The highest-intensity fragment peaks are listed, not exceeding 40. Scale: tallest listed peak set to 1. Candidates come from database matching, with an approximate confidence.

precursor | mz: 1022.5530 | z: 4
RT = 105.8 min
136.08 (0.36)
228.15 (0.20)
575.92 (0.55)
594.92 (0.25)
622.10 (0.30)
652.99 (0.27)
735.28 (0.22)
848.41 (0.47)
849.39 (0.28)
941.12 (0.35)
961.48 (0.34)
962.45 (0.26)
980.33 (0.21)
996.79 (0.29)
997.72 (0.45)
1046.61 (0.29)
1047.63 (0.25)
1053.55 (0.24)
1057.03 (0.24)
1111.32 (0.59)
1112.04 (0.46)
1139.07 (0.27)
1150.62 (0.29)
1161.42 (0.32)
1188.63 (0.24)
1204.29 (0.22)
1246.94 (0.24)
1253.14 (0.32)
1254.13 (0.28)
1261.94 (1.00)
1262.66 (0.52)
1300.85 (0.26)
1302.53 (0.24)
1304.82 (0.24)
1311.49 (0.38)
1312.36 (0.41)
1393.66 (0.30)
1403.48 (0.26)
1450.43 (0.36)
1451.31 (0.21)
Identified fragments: 1053.55 y(10); 1150.62 y(11) +P; 575.92 y(11)^2+; 996.79 y(18)^2+; 1046.61 y(19)^2+ +V; 1111.32 y(20)^2+ +E; 1261.94 y(23)^2+ +SDV; 1311.49 y(24)^2+ +V; 1450.43 y(26)^2+ +DY; 622.10 b(6); 735.28 b(7) +L; 848.41 b(8) +L; 961.48 b(9) +L; 1188.63 b(11) +NL; 594.92 b(11)^2+; 1161.42 b(21)^2+; 1302.53 y(24)-H2O^2+ or y(24)-NH3^2+; 136.08 imm Y; 849.39 b(8) isotope; 962.45 b(9) isotope
Putative IDs:
1) ANHADILLLNLDYVSDVEVINERTQTPPPLASLNITK	very likely, 90%
Calculated monoisotopic mass: 4086.1637 Da; Error: +4.7 ppm; Matched intensity: 55%; Backbone bonds with an ion: 13 of 36; Order not shown by the fragments: A1-I6, N10-L11, D12-Y13, S15-V17, I20-N21, E22-T26, P28-K37

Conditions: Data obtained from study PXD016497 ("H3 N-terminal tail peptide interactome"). In terms of species, the sample is from Xenopus laevis. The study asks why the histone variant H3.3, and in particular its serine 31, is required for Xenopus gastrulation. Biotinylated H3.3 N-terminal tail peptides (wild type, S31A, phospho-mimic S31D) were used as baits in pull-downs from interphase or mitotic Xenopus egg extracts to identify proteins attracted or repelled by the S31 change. The digesting enzyme was trypsin. Spectra were recorded on Orbitrap Fusion using HCD fragmentation. The fragment scans are low resolution (about ±0.5 m/z).